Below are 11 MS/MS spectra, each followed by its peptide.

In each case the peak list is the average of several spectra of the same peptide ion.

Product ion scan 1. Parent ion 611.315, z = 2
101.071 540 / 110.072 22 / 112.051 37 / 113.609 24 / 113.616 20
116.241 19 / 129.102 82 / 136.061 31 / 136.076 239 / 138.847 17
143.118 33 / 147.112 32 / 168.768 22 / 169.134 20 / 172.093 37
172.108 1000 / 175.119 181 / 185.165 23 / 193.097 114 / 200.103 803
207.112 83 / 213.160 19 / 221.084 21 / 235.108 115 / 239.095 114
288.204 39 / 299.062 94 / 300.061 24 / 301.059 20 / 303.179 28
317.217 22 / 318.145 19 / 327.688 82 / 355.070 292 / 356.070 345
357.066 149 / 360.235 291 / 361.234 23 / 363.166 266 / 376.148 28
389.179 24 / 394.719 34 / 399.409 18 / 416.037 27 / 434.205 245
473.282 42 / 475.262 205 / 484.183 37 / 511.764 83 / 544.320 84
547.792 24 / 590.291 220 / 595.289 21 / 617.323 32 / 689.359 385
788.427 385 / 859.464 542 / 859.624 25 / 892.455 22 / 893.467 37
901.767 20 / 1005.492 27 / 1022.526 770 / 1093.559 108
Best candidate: [Carbamidomethyl]-AAYAVVDDGKR (prob. 0.99)
Mods: carbamidomethylation on the N-terminus
Matched intensity: 74%
Bonds covered: 9 of 10
Source protein: NADP-dependent malic enzyme (maeB, P76558)
Protein's organism: Escherichia coli
Fragment ions:
a1: 101.07
Imm-Y: 136.08
a2: 172.11
y1: 175.12
b2: 200.10
int(AY-CO): 207.11
int(AY): 235.11
y3: 360.24
y3 iso1: 361.23
b3: 363.17
y7^2: 394.72
b4: 434.21
y4: 475.26
y9^2: 511.76
y5: 590.29
y6: 689.36
y7: 788.43
y8: 859.46
y9-NH3: 1005.49
y9: 1022.53
y10: 1093.56

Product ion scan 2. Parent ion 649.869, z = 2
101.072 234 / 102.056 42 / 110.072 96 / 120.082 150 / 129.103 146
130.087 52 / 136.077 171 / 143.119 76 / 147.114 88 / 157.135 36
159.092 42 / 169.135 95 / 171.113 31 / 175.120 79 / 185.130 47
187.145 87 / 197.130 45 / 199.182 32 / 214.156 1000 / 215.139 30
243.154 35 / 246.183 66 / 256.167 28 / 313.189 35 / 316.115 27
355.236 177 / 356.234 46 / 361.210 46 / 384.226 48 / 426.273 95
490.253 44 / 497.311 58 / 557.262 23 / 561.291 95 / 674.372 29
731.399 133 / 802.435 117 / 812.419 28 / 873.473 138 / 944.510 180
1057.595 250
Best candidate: [Carbamidomethyl]-AILAAAGIAEDVK (prob. 0.99)
Mods: carbamidomethylation on the N-terminus
Matched intensity: 78%
Bonds covered: 11 of 12
Source protein: Small ribosomal subunit protein uS13 (rpsM, P0A7S9)
Protein's organism: Escherichia coli
Fragment ions:
a1: 101.07
Imm-E: 102.06
y1-H2O: 129.10
y1-NH3: 130.09
int(GI-CO): 143.12
y1: 147.11
int(LA-CO): 157.14
int(GI): 171.11
int(LA): 185.13
a2: 214.16
y2: 246.18
int(LAA): 256.17
int(AAGI): 313.19
int(AED): 316.12
b3: 355.24
b3 iso1: 356.23
y3: 361.21
b4: 426.27
y4: 490.25
b5: 497.31
y5: 561.29
y6: 674.37
y7: 731.40
y8: 802.44
y9: 873.47
y10: 944.51
y11: 1057.60

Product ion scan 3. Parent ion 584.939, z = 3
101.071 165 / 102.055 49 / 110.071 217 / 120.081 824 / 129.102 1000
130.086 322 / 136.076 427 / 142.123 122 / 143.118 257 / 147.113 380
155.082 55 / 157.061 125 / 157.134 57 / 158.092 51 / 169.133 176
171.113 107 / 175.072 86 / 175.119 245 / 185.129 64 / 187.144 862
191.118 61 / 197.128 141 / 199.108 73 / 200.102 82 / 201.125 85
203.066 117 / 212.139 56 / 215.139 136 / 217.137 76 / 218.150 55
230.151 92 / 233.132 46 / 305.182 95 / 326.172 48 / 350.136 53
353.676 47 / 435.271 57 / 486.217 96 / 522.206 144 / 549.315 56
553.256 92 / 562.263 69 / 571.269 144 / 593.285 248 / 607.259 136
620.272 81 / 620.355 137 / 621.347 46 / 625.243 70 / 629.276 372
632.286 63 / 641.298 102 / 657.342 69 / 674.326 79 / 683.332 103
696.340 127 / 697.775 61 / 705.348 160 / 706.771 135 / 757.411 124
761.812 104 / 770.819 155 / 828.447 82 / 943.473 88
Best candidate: SDFAQ[Deamidated]M[Oxidation]LDAHANFLR (prob. 0.99)
Mods: deamidation on Q5 and oxidation on M6
Matched intensity: 21%
Bonds covered: 9 of 14
Source protein: Peptidoglycan-associated lipoprotein (pal, P0A912)
Protein's organism: Escherichia coli
Fragment ions:
Imm-H: 110.07
Imm-F: 120.08
y1-NH3: 158.09
a2: 175.07
y1: 175.12
b2: 203.07
b3: 350.14
y3: 435.27
y4: 549.32
y5: 620.36
y6: 757.41
y7: 828.45
y8: 943.47

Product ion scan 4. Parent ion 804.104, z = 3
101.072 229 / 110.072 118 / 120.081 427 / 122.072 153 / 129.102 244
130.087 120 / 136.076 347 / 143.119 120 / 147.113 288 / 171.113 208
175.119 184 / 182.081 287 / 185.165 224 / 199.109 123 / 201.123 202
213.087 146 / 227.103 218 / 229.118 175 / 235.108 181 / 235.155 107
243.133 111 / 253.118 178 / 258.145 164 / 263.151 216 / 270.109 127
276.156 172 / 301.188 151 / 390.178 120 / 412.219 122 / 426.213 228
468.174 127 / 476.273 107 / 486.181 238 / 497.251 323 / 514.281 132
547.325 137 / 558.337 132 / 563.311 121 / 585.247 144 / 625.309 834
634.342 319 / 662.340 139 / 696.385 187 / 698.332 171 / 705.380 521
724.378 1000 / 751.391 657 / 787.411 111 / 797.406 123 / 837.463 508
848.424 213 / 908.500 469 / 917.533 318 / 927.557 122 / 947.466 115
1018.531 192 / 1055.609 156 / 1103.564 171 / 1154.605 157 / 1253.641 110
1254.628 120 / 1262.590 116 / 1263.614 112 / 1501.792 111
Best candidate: HIYAQVIAPNGSE[Methyl]VLVAASTVEK (prob. 0.90)
Mods: methylation on E13
Matched intensity: 25%
Bonds covered: 9 of 22
Source protein: Large ribosomal subunit protein uL18 (rplR, P0C018)
Protein's organism: Escherichia coli
Fragment ions:
Imm-Q: 101.07
Imm-H: 110.07
y1-H2O: 129.10
y1-NH3: 130.09
Imm-Y: 136.08
y1: 147.11
b4^2: 243.13
y2-H2O: 258.15
y2: 276.16
y4: 476.27
y5: 563.31
y6: 634.34
y7: 705.38
y8-NH3: 787.41
y9: 917.53
b20^2: 1018.53

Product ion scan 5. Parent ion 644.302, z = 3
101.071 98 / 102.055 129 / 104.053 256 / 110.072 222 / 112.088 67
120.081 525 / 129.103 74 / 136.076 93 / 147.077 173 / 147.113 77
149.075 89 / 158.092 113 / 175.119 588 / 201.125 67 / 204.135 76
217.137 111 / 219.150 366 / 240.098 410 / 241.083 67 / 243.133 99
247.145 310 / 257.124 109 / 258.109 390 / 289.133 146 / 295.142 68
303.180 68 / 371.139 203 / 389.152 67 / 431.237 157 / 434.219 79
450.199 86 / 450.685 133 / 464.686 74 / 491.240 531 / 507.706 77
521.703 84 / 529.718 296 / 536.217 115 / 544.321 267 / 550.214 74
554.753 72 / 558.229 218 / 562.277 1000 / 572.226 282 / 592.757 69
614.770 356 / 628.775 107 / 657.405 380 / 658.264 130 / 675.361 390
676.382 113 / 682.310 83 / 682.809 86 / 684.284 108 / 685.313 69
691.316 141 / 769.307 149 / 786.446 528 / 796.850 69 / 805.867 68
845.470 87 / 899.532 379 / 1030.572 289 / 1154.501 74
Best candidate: VFMQPASEGTGIIAGGAMR, carrying a potassium ion in place of a proton (+37.956 Da) at an undetermined site (prob. 0.90)
Source protein: Small ribosomal subunit protein uS5 (rpsE, P0A7W1)
Protein's organism: Escherichia coli
Fragment ions:
Imm-Q: 101.07
Imm-M: 104.05
Imm-R-NH3: 112.09
Imm-F: 120.08
y1-NH3: 158.09
y1: 175.12
a2: 219.15
b2: 247.15
int(AGGA): 257.12
y2-NH3: 289.13
y4: 434.22
y5: 491.24
y6: 562.28
y7: 675.36
y9: 845.47

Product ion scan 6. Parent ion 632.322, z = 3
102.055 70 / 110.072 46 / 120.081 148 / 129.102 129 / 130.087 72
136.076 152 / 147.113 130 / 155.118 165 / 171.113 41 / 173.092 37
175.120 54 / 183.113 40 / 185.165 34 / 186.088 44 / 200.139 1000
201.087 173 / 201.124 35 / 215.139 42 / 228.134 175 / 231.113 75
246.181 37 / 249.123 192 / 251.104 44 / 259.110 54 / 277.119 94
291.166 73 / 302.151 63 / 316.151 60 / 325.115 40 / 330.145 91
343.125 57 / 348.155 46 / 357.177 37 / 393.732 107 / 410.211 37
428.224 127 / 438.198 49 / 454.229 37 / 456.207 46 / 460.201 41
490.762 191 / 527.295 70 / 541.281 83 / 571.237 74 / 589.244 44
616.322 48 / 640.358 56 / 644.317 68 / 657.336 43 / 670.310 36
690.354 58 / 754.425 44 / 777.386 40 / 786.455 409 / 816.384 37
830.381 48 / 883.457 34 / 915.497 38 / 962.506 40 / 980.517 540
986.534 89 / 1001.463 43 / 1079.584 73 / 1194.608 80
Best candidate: [Carbamidomethyl]-GIEGSSLDVPENIVHSGK (prob. 0.98)
Mods: carbamidomethylation on the N-terminus
Matched intensity: 51%
Bonds covered: 11 of 17
Source protein: Nucleotide-binding protein YajQ (yajQ, P0A8E7)
Protein's organism: Escherichia coli
Fragment ions:
Imm-E: 102.06
Imm-H: 110.07
y1-H2O: 129.10
y1-NH3: 130.09
y1: 147.11
int(SL-H2O): 183.11
a2: 200.14
int(SL): 201.12
b2: 228.13
y3: 291.17
int(SLD): 316.15
b3: 357.18
y4-H2O: 410.21
y4: 428.22
int(PENI): 454.23
y9^2: 490.76
y5: 527.30
int(PENIVH): 690.35
y7: 754.43
y8: 883.46
y9-H2O: 962.51
y9: 980.52
y10: 1079.58
y11: 1194.61

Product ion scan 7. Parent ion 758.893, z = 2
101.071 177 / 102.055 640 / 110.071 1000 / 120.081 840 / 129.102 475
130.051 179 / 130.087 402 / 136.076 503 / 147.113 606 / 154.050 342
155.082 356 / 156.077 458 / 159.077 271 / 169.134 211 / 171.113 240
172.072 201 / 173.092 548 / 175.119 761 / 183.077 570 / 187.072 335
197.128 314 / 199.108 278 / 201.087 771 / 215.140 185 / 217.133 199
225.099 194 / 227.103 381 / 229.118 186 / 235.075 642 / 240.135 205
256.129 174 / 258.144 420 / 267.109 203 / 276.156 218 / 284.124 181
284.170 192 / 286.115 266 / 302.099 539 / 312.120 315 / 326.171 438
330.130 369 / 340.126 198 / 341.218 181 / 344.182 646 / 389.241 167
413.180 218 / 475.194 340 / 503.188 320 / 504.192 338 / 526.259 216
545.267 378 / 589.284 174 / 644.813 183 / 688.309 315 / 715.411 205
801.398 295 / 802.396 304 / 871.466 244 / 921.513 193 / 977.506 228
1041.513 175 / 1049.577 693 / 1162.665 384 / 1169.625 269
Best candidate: SM[Oxidation]IGQLLNVGPSER (prob. 0.90)
Mods: oxidation on M2
Matched intensity: 14%
Bonds covered: 5 of 13
Source protein: Dihydropteroate synthase (folP, P0AC13)
Protein's organism: Escherichia coli
Fragment ions:
Imm-Q: 101.07
Imm-E: 102.06
y1: 175.12
b2: 235.08
y5: 545.27
y8: 871.47
y11: 1169.63

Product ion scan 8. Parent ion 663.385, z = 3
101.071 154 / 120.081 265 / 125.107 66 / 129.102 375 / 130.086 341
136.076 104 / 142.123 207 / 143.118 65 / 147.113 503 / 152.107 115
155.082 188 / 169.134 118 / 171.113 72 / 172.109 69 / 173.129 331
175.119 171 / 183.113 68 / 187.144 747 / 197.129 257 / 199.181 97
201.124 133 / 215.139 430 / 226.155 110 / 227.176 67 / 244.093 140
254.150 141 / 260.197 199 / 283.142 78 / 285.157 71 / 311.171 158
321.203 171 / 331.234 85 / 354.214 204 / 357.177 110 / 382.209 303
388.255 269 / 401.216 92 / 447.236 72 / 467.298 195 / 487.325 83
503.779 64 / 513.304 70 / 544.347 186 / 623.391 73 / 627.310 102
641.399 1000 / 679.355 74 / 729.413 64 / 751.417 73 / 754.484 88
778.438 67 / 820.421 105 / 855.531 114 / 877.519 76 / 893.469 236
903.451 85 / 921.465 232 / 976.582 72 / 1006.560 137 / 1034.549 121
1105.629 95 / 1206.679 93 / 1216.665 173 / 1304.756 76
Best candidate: LTLDQINTLVTLPGVGALK plus a sodium ion in place of a proton (+21.982 Da), site not determined (prob. 0.99)
Source protein: N-acetylneuraminate lyase (nanA, P0A6L4)
Protein's organism: Escherichia coli
Fragment ions:
Imm-Q: 101.07
y1-H2O: 129.10
y1-NH3: 130.09
y1: 147.11
int(PG): 155.08
int(VT-CO): 173.13
int(VT-H2O): 183.11
a2: 187.14
b2-H2O: 197.13
int(VT): 201.12
b2: 215.14
int(PGV): 254.15
y2: 260.20
int(GVGA): 285.16
int(PGVG): 311.17
y7^2: 321.20
y3: 331.23
int(PGVGA): 382.21
y4: 388.26
y5: 487.33
y6: 544.35
y7: 641.40
y8: 754.48
b7: 820.42
y9: 855.53
a8: 893.47
b8-H2O: 903.45
b8: 921.47
a9: 1006.56
b9: 1034.55
b11-H2O: 1216.67

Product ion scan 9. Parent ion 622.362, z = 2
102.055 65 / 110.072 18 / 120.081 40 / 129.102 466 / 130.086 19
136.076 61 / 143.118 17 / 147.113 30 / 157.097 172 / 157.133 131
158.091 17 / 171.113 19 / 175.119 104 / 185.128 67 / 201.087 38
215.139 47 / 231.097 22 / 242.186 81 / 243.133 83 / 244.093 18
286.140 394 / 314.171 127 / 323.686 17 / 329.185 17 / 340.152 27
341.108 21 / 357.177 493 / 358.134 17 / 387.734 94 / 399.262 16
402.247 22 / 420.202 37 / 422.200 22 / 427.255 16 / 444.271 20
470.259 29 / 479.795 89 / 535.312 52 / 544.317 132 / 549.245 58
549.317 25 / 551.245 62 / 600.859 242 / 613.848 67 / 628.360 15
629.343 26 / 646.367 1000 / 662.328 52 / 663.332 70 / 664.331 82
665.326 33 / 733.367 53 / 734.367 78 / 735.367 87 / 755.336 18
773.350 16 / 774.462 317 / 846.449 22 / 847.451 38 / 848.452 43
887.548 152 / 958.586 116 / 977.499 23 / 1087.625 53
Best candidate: [Carbamyl]-IEALKPFGGIR (prob. 0.99)
Mods: carbamylation on the N-terminus
Matched intensity: 74%
Bonds covered: 8 of 10
Source protein: Xaa-Pro dipeptidase (pepQ, P21165)
Protein's organism: Escherichia coli
Fragment ions:
Imm-E: 102.06
Imm-F: 120.08
a1: 129.10
int(GI-CO): 143.12
b1: 157.10
int(AL-CO): 157.13
y1-NH3: 158.09
int(GI): 171.11
y1: 175.12
int(AL): 185.13
int(EA): 201.09
int(LK): 242.19
b2: 286.14
int(EAL): 314.17
y6^2: 323.69
a3: 329.19
b3: 357.18
y7^2: 387.73
y4: 402.25
b4: 470.26
y9^2: 479.80
y10^2: 544.32
y5: 549.32
prec-NH3^2: 613.85
y6-NH3: 629.34
y6: 646.37
y7: 774.46
y8: 887.55
y9: 958.59
y10: 1087.63

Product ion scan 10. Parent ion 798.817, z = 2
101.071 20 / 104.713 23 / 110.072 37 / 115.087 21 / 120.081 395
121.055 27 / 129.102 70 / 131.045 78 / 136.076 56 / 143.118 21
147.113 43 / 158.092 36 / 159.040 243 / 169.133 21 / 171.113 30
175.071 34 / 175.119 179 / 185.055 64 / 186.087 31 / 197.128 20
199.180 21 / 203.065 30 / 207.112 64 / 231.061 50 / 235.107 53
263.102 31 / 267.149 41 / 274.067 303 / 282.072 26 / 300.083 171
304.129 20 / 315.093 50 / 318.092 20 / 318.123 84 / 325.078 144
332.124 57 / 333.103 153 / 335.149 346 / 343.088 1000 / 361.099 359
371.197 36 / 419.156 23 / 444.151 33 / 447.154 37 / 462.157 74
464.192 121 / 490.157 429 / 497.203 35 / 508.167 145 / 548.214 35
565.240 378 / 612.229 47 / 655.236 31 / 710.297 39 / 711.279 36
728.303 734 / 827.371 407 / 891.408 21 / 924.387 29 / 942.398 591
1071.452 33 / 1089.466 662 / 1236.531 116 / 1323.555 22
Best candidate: [Carbamyl]-DDSFFDVYTEC[Carbamidomethyl]R (prob. 0.99)
Mods: carbamylation on the N-terminus and carbamidomethylation on C11
Matched intensity: 86%
Bonds covered: 11 of 11
Source protein: Tryptophanase (tnaA, P0A853)
Protein's organism: Escherichia coli
Fragment ions:
Imm-F: 120.08
a1: 131.05
Imm-Y: 136.08
y1-NH3: 158.09
b1: 159.04
int(DS-CO): 175.07
y1: 175.12
int(DS-H2O): 185.06
int(DS): 203.07
int(SF-CO): 207.11
int(SF): 235.11
int(FD): 263.10
b2: 274.07
y2-NH3: 318.12
a3: 333.10
y2: 335.15
b3-H2O: 343.09
b3: 361.10
y3: 464.19
b4-H2O: 490.16
int(DSFF): 497.20
b4: 508.17
y4-NH3: 548.21
y4: 565.24
b5: 655.24
y5-H2O: 710.30
y5-NH3: 711.28
y5: 728.30
y6: 827.37
y7-H2O: 924.39
y7: 942.40
y8-H2O: 1071.45
y8: 1089.47
y9: 1236.53
y10: 1323.56

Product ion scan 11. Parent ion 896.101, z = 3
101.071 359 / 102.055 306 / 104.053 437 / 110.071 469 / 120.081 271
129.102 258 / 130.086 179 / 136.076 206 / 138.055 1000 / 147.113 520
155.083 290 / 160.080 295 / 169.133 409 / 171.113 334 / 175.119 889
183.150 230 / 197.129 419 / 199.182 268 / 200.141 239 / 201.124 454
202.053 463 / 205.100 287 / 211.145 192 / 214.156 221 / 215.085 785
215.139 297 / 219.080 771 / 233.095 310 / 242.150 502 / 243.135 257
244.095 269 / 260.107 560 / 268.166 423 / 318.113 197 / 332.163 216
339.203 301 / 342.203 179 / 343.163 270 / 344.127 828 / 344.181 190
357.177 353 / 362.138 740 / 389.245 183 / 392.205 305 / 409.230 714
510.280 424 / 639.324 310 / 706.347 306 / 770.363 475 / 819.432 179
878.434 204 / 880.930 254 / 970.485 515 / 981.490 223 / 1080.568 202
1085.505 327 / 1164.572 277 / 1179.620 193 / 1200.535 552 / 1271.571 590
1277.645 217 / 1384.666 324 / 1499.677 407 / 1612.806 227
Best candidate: MTEIMQLLNLDLADDSLMETPHR (prob. 0.99)
Mods: none
Matched intensity: 57%
Bonds covered: 13 of 22
Source protein: GTP cyclohydrolase 1 (folE, P0A6T5)
Protein's organism: Escherichia coli
Fragment ions:
Imm-Q: 101.07
Imm-E: 102.06
Imm-M: 104.05
Imm-H: 110.07
y1: 175.12
int(SL): 201.12
a2: 205.10
int(QL-CO): 214.16
b2-H2O: 215.09
int(EI-CO): 215.14
b2: 233.10
int(QL): 242.15
int(EI): 243.14
int(MQ): 260.11
int(SLM): 332.16
int(LDL): 342.20
int(NLD): 343.16
b3-H2O: 344.13
int(TEI): 344.18
b3: 362.14
y3-NH3: 392.21
y3: 409.23
y4: 510.28
y5: 639.32
y6: 770.36
y8: 970.49
y9: 1085.51
y10: 1200.54
y11: 1271.57
y12: 1384.67
y13: 1499.68

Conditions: The origin of the sample is Escherichia coli. Fragmentation method: HCD.